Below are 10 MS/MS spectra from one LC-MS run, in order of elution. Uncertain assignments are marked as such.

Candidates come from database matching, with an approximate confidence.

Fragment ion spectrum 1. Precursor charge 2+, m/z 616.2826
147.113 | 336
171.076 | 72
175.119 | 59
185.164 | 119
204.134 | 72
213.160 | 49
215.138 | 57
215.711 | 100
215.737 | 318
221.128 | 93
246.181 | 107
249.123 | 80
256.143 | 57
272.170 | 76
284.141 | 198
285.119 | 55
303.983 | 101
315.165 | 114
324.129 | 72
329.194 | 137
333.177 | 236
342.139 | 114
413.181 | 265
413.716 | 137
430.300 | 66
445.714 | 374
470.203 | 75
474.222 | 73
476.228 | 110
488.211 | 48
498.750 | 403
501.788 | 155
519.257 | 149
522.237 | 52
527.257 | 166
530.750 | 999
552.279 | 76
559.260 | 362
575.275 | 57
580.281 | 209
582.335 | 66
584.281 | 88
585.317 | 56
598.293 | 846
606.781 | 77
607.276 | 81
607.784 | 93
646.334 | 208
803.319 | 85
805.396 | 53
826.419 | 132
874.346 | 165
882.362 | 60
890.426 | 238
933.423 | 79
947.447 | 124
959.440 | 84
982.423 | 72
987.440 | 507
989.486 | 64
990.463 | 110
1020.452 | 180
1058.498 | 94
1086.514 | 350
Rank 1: GGGP[Oxidation]GPM[Oxidation]GLM[Oxidation]GPR
Match confidence: 0.60
Not ruled out: GGGP[Oxidation]GP[Oxidation]MGLM[Oxidation]GPR - 0.15
Localization is not certain.
Fragment assignments (first sequence):
147.113 | 336 unknown
171.076 | 72 unknown
175.119 | 59 y1
185.164 | 119 unknown
204.134 | 72 unknown
213.160 | 49 unknown
215.138 | 57 unknown
215.711 | 100 unknown
215.737 | 318 unknown
221.128 | 93 unknown
246.181 | 107 unknown
249.123 | 80 unknown
256.143 | 57 unknown
272.170 | 76 y2
284.141 | 198 unknown
285.119 | 55 b4
303.983 | 101 unknown
315.165 | 114 unknown
324.129 | 72 b5-H2O
329.194 | 137 y3
333.177 | 236 unknown
342.139 | 114 b5
413.181 | 265 unknown
413.716 | 137 y8-CH4SO++
430.300 | 66 unknown
445.714 | 374 y8++
470.203 | 75 unknown
474.222 | 73 y9++
476.228 | 110 y4
488.211 | 48 unknown
498.750 | 403 y10-CH4SO++
501.788 | 155 unknown
519.257 | 149 unknown
522.237 | 52 y10-NH3++
527.257 | 166 y11-CH4SO++
530.750 | 999 y10++
552.279 | 76 unknown
559.260 | 362 y11++
575.275 | 57 unknown
580.281 | 209 unknown
582.335 | 66 y6-CH4SO
584.281 | 88 precursor-CH4SO++
585.317 | 56 unknown
598.293 | 846 unknown
606.781 | 77 unknown
607.276 | 81 precursor-H2O++
607.784 | 93 unknown
646.334 | 208 y6
803.319 | 85 unknown
805.396 | 53 unknown
826.419 | 132 y8-CH4SO
874.346 | 165 unknown
882.362 | 60 unknown
890.426 | 238 y8
933.423 | 79 unknown
947.447 | 124 y9
959.440 | 84 unknown
982.423 | 72 unknown
987.440 | 507 unknown
989.486 | 64 unknown
990.463 | 110 unknown
1020.452 | 180 unknown
1058.498 | 94 unknown
1086.514 | 350 unknown

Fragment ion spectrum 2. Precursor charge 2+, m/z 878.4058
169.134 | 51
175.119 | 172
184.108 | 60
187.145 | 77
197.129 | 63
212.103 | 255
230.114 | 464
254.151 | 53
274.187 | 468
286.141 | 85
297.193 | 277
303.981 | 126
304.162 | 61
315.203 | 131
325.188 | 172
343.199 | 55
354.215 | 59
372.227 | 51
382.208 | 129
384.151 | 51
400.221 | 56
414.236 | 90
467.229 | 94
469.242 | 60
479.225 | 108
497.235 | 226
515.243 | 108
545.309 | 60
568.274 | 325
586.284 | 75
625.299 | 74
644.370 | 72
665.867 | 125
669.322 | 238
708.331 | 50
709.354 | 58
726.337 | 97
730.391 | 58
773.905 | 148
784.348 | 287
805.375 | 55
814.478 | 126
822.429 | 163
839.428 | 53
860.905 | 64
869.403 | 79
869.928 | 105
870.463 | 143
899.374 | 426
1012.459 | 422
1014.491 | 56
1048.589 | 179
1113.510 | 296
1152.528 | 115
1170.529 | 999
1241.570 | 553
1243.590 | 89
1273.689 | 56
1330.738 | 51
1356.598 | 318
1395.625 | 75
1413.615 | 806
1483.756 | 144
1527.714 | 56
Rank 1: AGTLGDAGTLDDTTYER
Match confidence: 0.99
Mods: none; Explained intensity: 68%; Protein: Frataxin, mitochondrial (FXN, Q05B87)
Fragment assignments:
169.134 | 51 unknown
175.119 | 172 y1
184.108 | 60 unknown
187.145 | 77 unknown
197.129 | 63 unknown
212.103 | 255 b3-H2O
230.114 | 464 b3
254.151 | 53 unknown
274.187 | 468 unknown
286.141 | 85 int(LGD)
297.193 | 277 unknown
303.981 | 126 unknown
304.162 | 61 y2
315.203 | 131 a4
325.188 | 172 b4-H2O
343.199 | 55 b4
354.215 | 59 unknown
372.227 | 51 a5
382.208 | 129 b5-H2O
384.151 | 51 unknown
400.221 | 56 b5
414.236 | 90 unknown
467.229 | 94 y3
469.242 | 60 unknown
479.225 | 108 unknown
497.235 | 226 b6-H2O
515.243 | 108 b6
545.309 | 60 unknown
568.274 | 325 y4
586.284 | 75 b7
625.299 | 74 b8-H2O
644.370 | 72 unknown
665.867 | 125 unknown
669.322 | 238 y5
708.331 | 50 unknown
709.354 | 58 unknown
726.337 | 97 b9-H2O
730.391 | 58 unknown
773.905 | 148 unknown
784.348 | 287 y6
805.375 | 55 y15-H2O++
814.478 | 126 unknown
822.429 | 163 unknown
839.428 | 53 b10-H2O
860.905 | 64 unknown
869.403 | 79 precursor-H2O++
869.928 | 105 unknown
870.463 | 143 unknown
899.374 | 426 y7
1012.459 | 422 y8
1014.491 | 56 unknown
1048.589 | 179 unknown
1113.510 | 296 y9
1152.528 | 115 y10-H2O
1170.529 | 999 y10
1241.570 | 553 y11
1243.590 | 89 unknown
1273.689 | 56 unknown
1330.738 | 51 unknown
1356.598 | 318 y12
1395.625 | 75 unknown
1413.615 | 806 y13
1483.756 | 144 unknown
1527.714 | 56 unknown

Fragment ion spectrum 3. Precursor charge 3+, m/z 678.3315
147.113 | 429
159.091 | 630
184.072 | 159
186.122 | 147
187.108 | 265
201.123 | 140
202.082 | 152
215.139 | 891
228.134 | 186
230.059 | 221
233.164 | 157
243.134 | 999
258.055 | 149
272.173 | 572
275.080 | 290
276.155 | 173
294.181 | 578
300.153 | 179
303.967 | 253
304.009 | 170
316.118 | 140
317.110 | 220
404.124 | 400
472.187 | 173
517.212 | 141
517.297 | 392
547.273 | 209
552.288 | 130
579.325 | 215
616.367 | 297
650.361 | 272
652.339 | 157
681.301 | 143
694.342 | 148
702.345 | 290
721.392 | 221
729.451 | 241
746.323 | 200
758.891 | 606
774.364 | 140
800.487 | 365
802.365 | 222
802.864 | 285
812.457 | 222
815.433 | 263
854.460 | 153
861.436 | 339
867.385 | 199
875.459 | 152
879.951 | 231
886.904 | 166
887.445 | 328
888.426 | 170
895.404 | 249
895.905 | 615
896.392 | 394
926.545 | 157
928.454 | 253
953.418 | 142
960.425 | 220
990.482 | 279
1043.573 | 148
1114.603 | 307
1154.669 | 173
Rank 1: C[Carbamidomethyl]NEIINWLDK[Carbamidomethyl]NQTAEK
Match confidence: 0.70
Fragment assignments:
147.113 | 429 y1
159.091 | 630 Imm-W
184.072 | 159 unknown
186.122 | 147 unknown
187.108 | 265 unknown
201.123 | 140 unknown
202.082 | 152 unknown
215.139 | 891 unknown
228.134 | 186 unknown
230.059 | 221 unknown
233.164 | 157 unknown
243.134 | 999 unknown
258.055 | 149 b2-NH3
272.173 | 572 unknown
275.080 | 290 b2
276.155 | 173 y2
294.181 | 578 unknown
300.153 | 179 unknown
303.967 | 253 unknown
304.009 | 170 unknown
316.118 | 140 unknown
317.110 | 220 unknown
404.124 | 400 b3
472.187 | 173 unknown
517.212 | 141 b4
517.297 | 392 unknown
547.273 | 209 unknown
552.288 | 130 y9++
579.325 | 215 unknown
616.367 | 297 unknown
650.361 | 272 unknown
652.339 | 157 unknown
681.301 | 143 unknown
694.342 | 148 unknown
702.345 | 290 y11++
721.392 | 221 unknown
729.451 | 241 unknown
746.323 | 200 unknown
758.891 | 606 y12++
774.364 | 140 unknown
800.487 | 365 unknown
802.365 | 222 unknown
802.864 | 285 unknown
812.457 | 222 unknown
815.433 | 263 y13++
854.460 | 153 unknown
861.436 | 339 unknown
867.385 | 199 unknown
875.459 | 152 y7
879.951 | 231 y14++
886.904 | 166 unknown
887.445 | 328 unknown
888.426 | 170 unknown
895.404 | 249 unknown
895.905 | 615 unknown
896.392 | 394 unknown
926.545 | 157 unknown
928.454 | 253 y15-NH3++
953.418 | 142 unknown
960.425 | 220 unknown
990.482 | 279 y8
1043.573 | 148 unknown
1114.603 | 307 unknown
1154.669 | 173 unknown

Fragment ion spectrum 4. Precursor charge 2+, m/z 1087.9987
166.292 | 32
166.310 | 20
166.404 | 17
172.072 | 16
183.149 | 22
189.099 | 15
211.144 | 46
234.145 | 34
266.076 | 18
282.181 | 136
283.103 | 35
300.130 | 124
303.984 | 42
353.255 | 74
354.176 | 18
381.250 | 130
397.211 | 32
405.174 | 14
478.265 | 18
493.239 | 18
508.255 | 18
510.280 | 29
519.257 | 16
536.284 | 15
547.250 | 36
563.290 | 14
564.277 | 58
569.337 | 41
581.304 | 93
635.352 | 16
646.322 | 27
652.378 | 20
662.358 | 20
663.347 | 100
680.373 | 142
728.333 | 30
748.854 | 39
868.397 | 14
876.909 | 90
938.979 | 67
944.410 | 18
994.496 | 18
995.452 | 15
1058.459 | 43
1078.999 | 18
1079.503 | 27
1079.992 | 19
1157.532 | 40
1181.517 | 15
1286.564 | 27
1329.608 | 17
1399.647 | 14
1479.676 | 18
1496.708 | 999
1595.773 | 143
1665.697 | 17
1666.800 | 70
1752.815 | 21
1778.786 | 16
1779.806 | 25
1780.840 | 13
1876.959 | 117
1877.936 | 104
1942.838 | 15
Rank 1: YGTTPPQLDADSSYFLYSK with a sodium ion in place of a proton (+21.982 Da) (unlocalised)
Match confidence: 0.40
Fragment assignments:
166.292 | 32 unknown
166.310 | 20 unknown
166.404 | 17 unknown
172.072 | 16 unknown
183.149 | 22 unknown
189.099 | 15 unknown
211.144 | 46 unknown
234.145 | 34 y2
266.076 | 18 unknown
282.181 | 136 unknown
283.103 | 35 unknown
300.130 | 124 unknown
303.984 | 42 unknown
353.255 | 74 unknown
354.176 | 18 unknown
381.250 | 130 unknown
397.211 | 32 y3
405.174 | 14 b4-H2O
478.265 | 18 unknown
493.239 | 18 unknown
508.255 | 18 unknown
510.280 | 29 unknown
519.257 | 16 unknown
536.284 | 15 unknown
547.250 | 36 unknown
563.290 | 14 unknown
564.277 | 58 unknown
569.337 | 41 unknown
581.304 | 93 unknown
635.352 | 16 unknown
646.322 | 27 unknown
652.378 | 20 unknown
662.358 | 20 unknown
663.347 | 100 unknown
680.373 | 142 unknown
728.333 | 30 b7-NH3
748.854 | 39 unknown
868.397 | 14 y15-NH3++
876.909 | 90 y15++
938.979 | 67 unknown
944.410 | 18 unknown
994.496 | 18 y8
995.452 | 15 b9
1058.459 | 43 unknown
1078.999 | 18 precursor-H2O++
1079.503 | 27 precursor-NH3++
1079.992 | 19 unknown
1157.532 | 40 unknown
1181.517 | 15 b11
1286.564 | 27 unknown
1329.608 | 17 unknown
1399.647 | 14 unknown
1479.676 | 18 unknown
1496.708 | 999 unknown
1595.773 | 143 unknown
1665.697 | 17 b15
1666.800 | 70 unknown
1752.815 | 21 y15
1778.786 | 16 b16
1779.806 | 25 unknown
1780.840 | 13 unknown
1876.959 | 117 unknown
1877.936 | 104 unknown
1942.838 | 15 unknown

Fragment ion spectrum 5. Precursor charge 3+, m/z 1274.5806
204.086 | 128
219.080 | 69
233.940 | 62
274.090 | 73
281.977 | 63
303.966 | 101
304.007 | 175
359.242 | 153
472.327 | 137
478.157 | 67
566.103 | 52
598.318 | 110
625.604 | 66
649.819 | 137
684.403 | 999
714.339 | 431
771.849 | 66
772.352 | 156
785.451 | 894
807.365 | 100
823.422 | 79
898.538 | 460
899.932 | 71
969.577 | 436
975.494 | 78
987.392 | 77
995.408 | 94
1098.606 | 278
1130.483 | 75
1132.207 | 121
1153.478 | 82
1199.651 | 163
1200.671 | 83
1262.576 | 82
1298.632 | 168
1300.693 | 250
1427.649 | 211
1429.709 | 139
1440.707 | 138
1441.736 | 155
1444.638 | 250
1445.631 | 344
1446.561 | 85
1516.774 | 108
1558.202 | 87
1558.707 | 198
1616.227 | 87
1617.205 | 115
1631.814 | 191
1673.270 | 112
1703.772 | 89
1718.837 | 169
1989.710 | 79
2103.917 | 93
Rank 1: IDEPSTPYHSM[Oxidation]VADDEDALSDSETTEALTPDILAR as its M+1 isotope
Match confidence: 0.60
Not ruled out: IDEPSTP[Oxidation]YHSMVADDEDALSDSETTEALTPDILAR as its M+1 isotope - 0.15; IDEP[Oxidation]STPYHSMVADDEDALSDSETTEALTPDILAR as its M+1 isotope - 0.15
Localization is not certain.
Protein: Protein phosphatase inhibitor 2 (PPP1R2, Q3SZX2)
Fragment assignments (first sequence):
204.086 | 128 unknown
219.080 | 69 unknown
233.940 | 62 unknown
274.090 | 73 unknown
281.977 | 63 unknown
303.966 | 101 unknown
304.007 | 175 unknown
359.242 | 153 y3
472.327 | 137 y4
478.157 | 67 unknown
566.103 | 52 unknown
598.318 | 110 unknown
625.604 | 66 unknown
649.819 | 137 unknown
684.403 | 999 y6
714.339 | 431 unknown
771.849 | 66 unknown
772.352 | 156 unknown
785.451 | 894 y7
807.365 | 100 unknown
823.422 | 79 unknown
898.538 | 460 y8
899.932 | 71 unknown
969.577 | 436 y9
975.494 | 78 unknown
987.392 | 77 unknown
995.408 | 94 b18++
1098.606 | 278 y10
1130.483 | 75 unknown
1132.207 | 121 unknown
1153.478 | 82 unknown
1199.651 | 163 y11
1200.671 | 83 unknown
1262.576 | 82 unknown
1298.632 | 168 unknown
1300.693 | 250 y12
1427.649 | 211 unknown
1429.709 | 139 unknown
1440.707 | 138 unknown
1441.736 | 155 unknown
1444.638 | 250 b13
1445.631 | 344 b13 M+1
1446.561 | 85 unknown
1516.774 | 108 y14
1558.202 | 87 unknown
1558.707 | 198 unknown
1616.227 | 87 unknown
1617.205 | 115 unknown
1631.814 | 191 y15
1673.270 | 112 unknown
1703.772 | 89 unknown
1718.837 | 169 y16
1989.710 | 79 unknown
2103.917 | 93 unknown

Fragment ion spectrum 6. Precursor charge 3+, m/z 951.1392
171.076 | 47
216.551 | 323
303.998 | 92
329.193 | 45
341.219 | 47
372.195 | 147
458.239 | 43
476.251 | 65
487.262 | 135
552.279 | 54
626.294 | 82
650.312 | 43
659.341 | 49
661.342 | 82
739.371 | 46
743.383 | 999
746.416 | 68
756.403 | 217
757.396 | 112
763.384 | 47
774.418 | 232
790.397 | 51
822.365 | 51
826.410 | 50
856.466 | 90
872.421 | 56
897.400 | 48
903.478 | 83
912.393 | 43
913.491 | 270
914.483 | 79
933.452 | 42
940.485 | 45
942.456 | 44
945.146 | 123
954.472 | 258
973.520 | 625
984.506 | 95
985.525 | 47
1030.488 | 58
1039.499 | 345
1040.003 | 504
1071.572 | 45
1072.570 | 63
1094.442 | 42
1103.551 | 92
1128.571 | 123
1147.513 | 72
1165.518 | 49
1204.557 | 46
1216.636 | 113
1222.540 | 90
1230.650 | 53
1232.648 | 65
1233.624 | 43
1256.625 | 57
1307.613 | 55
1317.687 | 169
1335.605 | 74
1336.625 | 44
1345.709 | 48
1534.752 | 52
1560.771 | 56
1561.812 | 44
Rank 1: GFTGLQGLP[Oxidation]GPP[Oxidation]GPTGEQGSAGIP[Oxidation]GPFGPR
Match confidence: 0.30
Fragment assignments:
171.076 | 47 int(P[Oxidation]G)
216.551 | 323 unknown
303.998 | 92 unknown
329.193 | 45 y3
341.219 | 47 unknown
372.195 | 147 y7++
458.239 | 43 b5-H2O
476.251 | 65 b5
487.262 | 135 unknown
552.279 | 54 unknown
626.294 | 82 unknown
650.312 | 43 unknown
659.341 | 49 unknown
661.342 | 82 b7
739.371 | 46 unknown
743.383 | 999 y7
746.416 | 68 a8
756.403 | 217 b8-H2O
757.396 | 112 b8-NH3
763.384 | 47 y16-H2O++
774.418 | 232 b8
790.397 | 51 unknown
822.365 | 51 unknown
826.410 | 50 unknown
856.466 | 90 y8
872.421 | 56 unknown
897.400 | 48 unknown
903.478 | 83 unknown
912.393 | 43 unknown
913.491 | 270 y9
914.483 | 79 unknown
933.452 | 42 unknown
940.485 | 45 unknown
942.456 | 44 unknown
945.146 | 123 precursor-H2O+++
954.472 | 258 y20++
973.520 | 625 unknown
984.506 | 95 y10
985.525 | 47 unknown
1030.488 | 58 y22-H2O++
1039.499 | 345 y22++
1040.003 | 504 y22++ M+1
1071.572 | 45 y11
1072.570 | 63 unknown
1094.442 | 42 unknown
1103.551 | 92 unknown
1128.571 | 123 y12
1147.513 | 72 unknown
1165.518 | 49 unknown
1204.557 | 46 unknown
1216.636 | 113 unknown
1222.540 | 90 unknown
1230.650 | 53 unknown
1232.648 | 65 unknown
1233.624 | 43 unknown
1256.625 | 57 y13
1307.613 | 55 unknown
1317.687 | 169 unknown
1335.605 | 74 unknown
1336.625 | 44 unknown
1345.709 | 48 unknown
1534.752 | 52 unknown
1560.771 | 56 unknown
1561.812 | 44 unknown

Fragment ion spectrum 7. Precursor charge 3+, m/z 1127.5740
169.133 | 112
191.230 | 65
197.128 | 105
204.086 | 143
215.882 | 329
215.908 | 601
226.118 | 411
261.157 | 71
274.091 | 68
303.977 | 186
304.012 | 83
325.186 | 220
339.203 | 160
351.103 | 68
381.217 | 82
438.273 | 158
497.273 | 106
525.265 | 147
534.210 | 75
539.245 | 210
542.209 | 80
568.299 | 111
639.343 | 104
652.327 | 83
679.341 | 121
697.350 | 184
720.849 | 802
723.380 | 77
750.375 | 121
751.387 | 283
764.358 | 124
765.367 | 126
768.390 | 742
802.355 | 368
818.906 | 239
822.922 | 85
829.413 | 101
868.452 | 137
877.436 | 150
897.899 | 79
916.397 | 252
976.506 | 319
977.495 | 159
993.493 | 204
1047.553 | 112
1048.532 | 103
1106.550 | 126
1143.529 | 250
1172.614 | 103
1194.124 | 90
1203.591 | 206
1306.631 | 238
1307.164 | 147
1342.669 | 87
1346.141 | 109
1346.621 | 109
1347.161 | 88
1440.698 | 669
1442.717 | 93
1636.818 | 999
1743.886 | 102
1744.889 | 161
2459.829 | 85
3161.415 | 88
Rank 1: AEPQVTAAPQPSEPQLVPVPSININPEDAENK as its M+1 isotope
Match confidence: 0.90
Mods: none; Explained intensity: 62%; Protein: non-specific serine/threonine protein kinase (SLK, G3X696)
Fragment assignments:
169.133 | 112 int(VP-CO)
191.230 | 65 unknown
197.128 | 105 int(VP)
204.086 | 143 unknown
215.882 | 329 unknown
215.908 | 601 unknown
226.118 | 411 int(PQ)
261.157 | 71 y2
274.091 | 68 unknown
303.977 | 186 unknown
304.012 | 83 unknown
325.186 | 220 int(PQV)
339.203 | 160 int(PQL)
351.103 | 68 unknown
381.217 | 82 unknown
438.273 | 158 int(PQLV)
497.273 | 106 a5
525.265 | 147 b5
534.210 | 75 unknown
539.245 | 210 int(PQPSE)
542.209 | 80 int(PEDAE)
568.299 | 111 unknown
639.343 | 104 int(PSININ)
652.327 | 83 int(PSEPQL)
679.341 | 121 b7-H2O
697.350 | 184 b7
720.849 | 802 y13++
723.380 | 77 unknown
750.375 | 121 b8-H2O
751.387 | 283 unknown
764.358 | 124 unknown
765.367 | 126 unknown
768.390 | 742 b8
802.355 | 368 y7
818.906 | 239 y15++
822.922 | 85 unknown
829.413 | 101 unknown
868.452 | 137 y16++
877.436 | 150 unknown
897.899 | 79 unknown
916.397 | 252 y8
976.506 | 319 unknown
977.495 | 159 unknown
993.493 | 204 b10
1047.553 | 112 unknown
1048.532 | 103 unknown
1106.550 | 126 unknown
1143.529 | 250 y10
1172.614 | 103 unknown
1194.124 | 90 y22++
1203.591 | 206 unknown
1306.631 | 238 b13
1307.164 | 147 unknown
1342.669 | 87 unknown
1346.141 | 109 unknown
1346.621 | 109 unknown
1347.161 | 88 unknown
1440.698 | 669 y13
1442.717 | 93 unknown
1636.818 | 999 y15
1743.886 | 102 b17
1744.889 | 161 b17 M+1
2459.829 | 85 unknown
3161.415 | 88 unknown

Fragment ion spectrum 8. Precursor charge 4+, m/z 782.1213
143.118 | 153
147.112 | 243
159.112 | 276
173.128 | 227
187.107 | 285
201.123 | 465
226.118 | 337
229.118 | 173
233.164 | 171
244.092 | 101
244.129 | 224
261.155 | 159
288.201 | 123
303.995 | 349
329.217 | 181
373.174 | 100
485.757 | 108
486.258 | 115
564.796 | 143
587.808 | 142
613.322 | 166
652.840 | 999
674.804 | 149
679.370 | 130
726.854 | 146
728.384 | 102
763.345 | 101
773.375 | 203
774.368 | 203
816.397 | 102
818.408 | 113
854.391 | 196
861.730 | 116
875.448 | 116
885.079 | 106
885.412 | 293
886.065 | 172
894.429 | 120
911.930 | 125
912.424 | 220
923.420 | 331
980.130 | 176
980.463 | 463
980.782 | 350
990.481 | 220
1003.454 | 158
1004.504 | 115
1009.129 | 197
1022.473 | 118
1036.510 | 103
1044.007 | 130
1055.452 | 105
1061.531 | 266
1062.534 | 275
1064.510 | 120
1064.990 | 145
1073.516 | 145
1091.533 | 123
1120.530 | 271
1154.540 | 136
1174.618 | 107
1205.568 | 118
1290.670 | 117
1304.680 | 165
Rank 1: VSGLDAEGDGHGPGFYLYDLGSTHGTFLNK as its M+1 isotope
Match confidence: 0.90
Mods: none; Explained intensity: 35%; Protein: Solute carrier family 4 member 1 adaptor protein (SLC4A1AP, F1MR50)
Fragment assignments:
143.118 | 153 unknown
147.112 | 243 y1
159.112 | 276 a2
173.128 | 227 unknown
187.107 | 285 b2
201.123 | 465 unknown
226.118 | 337 b3-H2O
229.118 | 173 unknown
233.164 | 171 unknown
244.092 | 101 unknown
244.129 | 224 b3
261.155 | 159 y2
288.201 | 123 unknown
303.995 | 349 unknown
329.217 | 181 unknown
373.174 | 100 unknown
485.757 | 108 unknown
486.258 | 115 unknown
564.796 | 143 unknown
587.808 | 142 y11++
613.322 | 166 unknown
652.840 | 999 unknown
674.804 | 149 unknown
679.370 | 130 y6
726.854 | 146 y13++
728.384 | 102 unknown
763.345 | 101 unknown
773.375 | 203 unknown
774.368 | 203 unknown
816.397 | 102 unknown
818.408 | 113 unknown
854.391 | 196 unknown
861.730 | 116 unknown
875.448 | 116 unknown
885.079 | 106 y25+++
885.412 | 293 y25+++ M+1
886.065 | 172 unknown
894.429 | 120 unknown
911.930 | 125 unknown
912.424 | 220 unknown
923.420 | 331 y26+++
980.130 | 176 y28+++
980.463 | 463 y28+++ M+1
980.782 | 350 unknown
990.481 | 220 unknown
1003.454 | 158 unknown
1004.504 | 115 y9
1009.129 | 197 y29+++
1022.473 | 118 unknown
1036.510 | 103 unknown
1044.007 | 130 y19++
1055.452 | 105 unknown
1061.531 | 266 y10
1062.534 | 275 y10 M+1
1064.510 | 120 unknown
1064.990 | 145 unknown
1073.516 | 145 unknown
1091.533 | 123 unknown
1120.530 | 271 unknown
1154.540 | 136 unknown
1174.618 | 107 y11
1205.568 | 118 unknown
1290.670 | 117 unknown
1304.680 | 165 unknown

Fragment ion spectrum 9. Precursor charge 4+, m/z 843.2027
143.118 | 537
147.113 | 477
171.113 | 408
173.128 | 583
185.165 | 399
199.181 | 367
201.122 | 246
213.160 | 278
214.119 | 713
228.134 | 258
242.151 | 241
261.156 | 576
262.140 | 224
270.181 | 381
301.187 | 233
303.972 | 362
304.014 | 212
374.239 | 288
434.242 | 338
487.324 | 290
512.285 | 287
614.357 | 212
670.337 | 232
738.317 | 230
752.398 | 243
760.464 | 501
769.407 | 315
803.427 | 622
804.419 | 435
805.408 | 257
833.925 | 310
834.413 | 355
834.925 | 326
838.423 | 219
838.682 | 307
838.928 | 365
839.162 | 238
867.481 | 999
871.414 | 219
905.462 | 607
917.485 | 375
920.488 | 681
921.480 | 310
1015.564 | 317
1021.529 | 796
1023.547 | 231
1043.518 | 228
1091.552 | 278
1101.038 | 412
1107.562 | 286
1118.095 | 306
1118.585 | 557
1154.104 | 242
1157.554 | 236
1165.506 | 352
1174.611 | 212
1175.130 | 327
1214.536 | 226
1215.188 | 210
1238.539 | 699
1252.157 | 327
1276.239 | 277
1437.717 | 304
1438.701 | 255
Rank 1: LKDHM[Oxidation]LIPVSNSELEKVDGLLTC[Carbamidomethyl]SSVLINK as its M+1 isotope
Match confidence: 0.65
Not ruled out: LKDHM[Oxidation]LIPVSN[Deamidated]SELEKVDGLLTC[Carbamidomethyl]SSVLINK - 0.25
Deamidation and a 13C precursor both add about 1 Da.
Protein: N(G),N(G)-dimethylarginine dimethylaminohydrolase 1 (DDAH1, P56965)
Fragment assignments (first sequence):
143.118 | 537 unknown
147.113 | 477 y1
171.113 | 408 unknown
173.128 | 583 unknown
185.165 | 399 unknown
199.181 | 367 unknown
201.122 | 246 unknown
213.160 | 278 unknown
214.119 | 713 unknown
228.134 | 258 unknown
242.151 | 241 unknown
261.156 | 576 y2
262.140 | 224 unknown
270.181 | 381 unknown
301.187 | 233 unknown
303.972 | 362 unknown
304.014 | 212 unknown
374.239 | 288 y3
434.242 | 338 b7++
487.324 | 290 y4
512.285 | 287 unknown
614.357 | 212 unknown
670.337 | 232 unknown
738.317 | 230 unknown
752.398 | 243 unknown
760.464 | 501 y7
769.407 | 315 y21+++
803.427 | 622 unknown
804.419 | 435 unknown
805.408 | 257 unknown
833.925 | 310 unknown
834.413 | 355 unknown
834.925 | 326 unknown
838.423 | 219 unknown
838.682 | 307 precursor-NH3++++
838.928 | 365 precursor-NH3++++ M+1
839.162 | 238 unknown
867.481 | 999 b7
871.414 | 219 unknown
905.462 | 607 unknown
917.485 | 375 b16-NH3++
920.488 | 681 y8
921.480 | 310 unknown
1015.564 | 317 unknown
1021.529 | 796 y9
1023.547 | 231 unknown
1043.518 | 228 unknown
1091.552 | 278 unknown
1101.038 | 412 unknown
1107.562 | 286 unknown
1118.095 | 306 b20++
1118.585 | 557 unknown
1154.104 | 242 unknown
1157.554 | 236 unknown
1165.506 | 352 unknown
1174.611 | 212 b21++
1175.130 | 327 unknown
1214.536 | 226 unknown
1215.188 | 210 unknown
1238.539 | 699 unknown
1252.157 | 327 unknown
1276.239 | 277 unknown
1437.717 | 304 unknown
1438.701 | 255 unknown

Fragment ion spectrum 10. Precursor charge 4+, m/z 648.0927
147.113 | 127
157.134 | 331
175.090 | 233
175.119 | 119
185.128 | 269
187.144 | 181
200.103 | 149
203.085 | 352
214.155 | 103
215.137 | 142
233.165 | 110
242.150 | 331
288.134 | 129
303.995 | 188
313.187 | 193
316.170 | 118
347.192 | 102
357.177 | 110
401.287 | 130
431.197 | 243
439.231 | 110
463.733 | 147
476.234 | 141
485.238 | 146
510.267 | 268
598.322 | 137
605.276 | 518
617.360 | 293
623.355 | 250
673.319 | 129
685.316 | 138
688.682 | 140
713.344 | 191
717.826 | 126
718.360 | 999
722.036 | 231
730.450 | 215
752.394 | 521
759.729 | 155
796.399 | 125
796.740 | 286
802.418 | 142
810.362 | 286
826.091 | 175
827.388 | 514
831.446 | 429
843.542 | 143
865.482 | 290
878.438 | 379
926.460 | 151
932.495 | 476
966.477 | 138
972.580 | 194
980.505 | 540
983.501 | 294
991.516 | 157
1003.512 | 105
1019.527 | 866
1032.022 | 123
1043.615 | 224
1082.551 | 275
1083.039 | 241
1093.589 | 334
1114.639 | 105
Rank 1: IAQITGPPDR[Deamidated]C[Carbamidomethyl]QHAAEIITDLLR
Match confidence: 0.55
Not ruled out: IAQITGPPDRC[Carbamidomethyl]Q[Deamidated]HAAEIITDLLR - 0.40
Localization is not certain.
Protein: Far upstream element binding protein 1 (FUBP1, A0AAF6DMH3)
Fragment assignments (first sequence):
147.113 | 127 unknown
157.134 | 331 a2
175.090 | 233 unknown
175.119 | 119 y1
185.128 | 269 b2
187.144 | 181 unknown
200.103 | 149 unknown
203.085 | 352 unknown
214.155 | 103 unknown
215.137 | 142 unknown
233.165 | 110 unknown
242.150 | 331 unknown
288.134 | 129 unknown
303.995 | 188 unknown
313.187 | 193 b3
316.170 | 118 unknown
347.192 | 102 unknown
357.177 | 110 unknown
401.287 | 130 y3
431.197 | 243 unknown
439.231 | 110 unknown
463.733 | 147 unknown
476.234 | 141 unknown
485.238 | 146 unknown
510.267 | 268 unknown
598.322 | 137 unknown
605.276 | 518 unknown
617.360 | 293 y5
623.355 | 250 unknown
673.319 | 129 unknown
685.316 | 138 unknown
688.682 | 140 unknown
713.344 | 191 unknown
717.826 | 126 unknown
718.360 | 999 unknown
722.036 | 231 y19+++
730.450 | 215 y6
752.394 | 521 unknown
759.729 | 155 y20+++
796.399 | 125 unknown
796.740 | 286 unknown
802.418 | 142 y21+++
810.362 | 286 unknown
826.091 | 175 y22+++
827.388 | 514 unknown
831.446 | 429 unknown
843.542 | 143 y7
865.482 | 290 unknown
878.438 | 379 unknown
926.460 | 151 unknown
932.495 | 476 unknown
966.477 | 138 unknown
972.580 | 194 y8
980.505 | 540 unknown
983.501 | 294 unknown
991.516 | 157 unknown
1003.512 | 105 y17++
1019.527 | 866 unknown
1032.022 | 123 y18++
1043.615 | 224 y9
1082.551 | 275 y19++
1083.039 | 241 unknown
1093.589 | 334 unknown
1114.639 | 105 y10

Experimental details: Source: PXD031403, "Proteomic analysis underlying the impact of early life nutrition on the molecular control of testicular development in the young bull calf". Sample organism: Bos taurus. Sample conditions: material: testes parenchyma. The proteins were cleaved with trypsin. Run on Q Exactive, fragmented with HCD.